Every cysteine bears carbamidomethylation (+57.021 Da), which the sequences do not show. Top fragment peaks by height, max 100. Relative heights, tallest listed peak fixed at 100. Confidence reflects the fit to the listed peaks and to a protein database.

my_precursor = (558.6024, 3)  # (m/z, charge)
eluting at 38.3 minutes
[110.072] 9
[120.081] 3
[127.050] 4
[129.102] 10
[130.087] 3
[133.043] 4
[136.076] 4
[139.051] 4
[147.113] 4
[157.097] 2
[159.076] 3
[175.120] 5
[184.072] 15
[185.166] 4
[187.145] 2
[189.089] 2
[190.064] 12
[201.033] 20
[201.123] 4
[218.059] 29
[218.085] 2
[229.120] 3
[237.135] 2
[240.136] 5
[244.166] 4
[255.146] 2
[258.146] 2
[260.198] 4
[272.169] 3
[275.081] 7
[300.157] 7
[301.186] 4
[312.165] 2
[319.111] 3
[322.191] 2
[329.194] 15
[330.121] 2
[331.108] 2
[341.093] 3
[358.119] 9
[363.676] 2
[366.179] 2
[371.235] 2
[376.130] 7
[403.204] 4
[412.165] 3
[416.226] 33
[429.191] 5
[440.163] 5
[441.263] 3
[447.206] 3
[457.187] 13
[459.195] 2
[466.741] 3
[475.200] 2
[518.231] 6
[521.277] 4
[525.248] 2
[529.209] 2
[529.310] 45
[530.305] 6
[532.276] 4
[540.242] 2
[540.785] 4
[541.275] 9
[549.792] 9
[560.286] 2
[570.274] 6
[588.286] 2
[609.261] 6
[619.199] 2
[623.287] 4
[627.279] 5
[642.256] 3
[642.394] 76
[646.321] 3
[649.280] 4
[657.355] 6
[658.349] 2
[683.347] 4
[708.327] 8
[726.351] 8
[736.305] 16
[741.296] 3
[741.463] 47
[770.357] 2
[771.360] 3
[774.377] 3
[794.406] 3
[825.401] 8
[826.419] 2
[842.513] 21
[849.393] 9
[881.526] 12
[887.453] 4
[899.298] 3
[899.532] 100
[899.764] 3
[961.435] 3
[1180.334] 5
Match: HVSDTSVVLSMDNNR (prob. 90%)
Modified residues: none; Formula: C67H112N22O26S; Calculated monoisotopic mass: 1672.7839 Da; Error: +0.9 ppm; Neutral mass: 1672.785 Da; Cleavage: one end was not made by the enzyme; Stretches of unproven order: H1-V2, S3-T5
Marked peaks: y6 at 736.305, immonium H at 110.072, y7 at 849.393, b8 at 825.401, b7 at 726.351, b7-H2O at 708.327, b6-H2O at 609.261, y4 at 518.231, b6 at 627.279, y1 at 175.120, y3 at 403.204, y5 at 649.280, b2 at 237.135, b7++ at 363.676, b5 at 540.242

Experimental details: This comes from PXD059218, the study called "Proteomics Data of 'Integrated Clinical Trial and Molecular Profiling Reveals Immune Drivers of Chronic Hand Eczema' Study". Biological source: Homo sapiens. The sample: material: skin. The proteins underwent trypsin digestion. Setup: Orbitrap Exploris 480, HCD.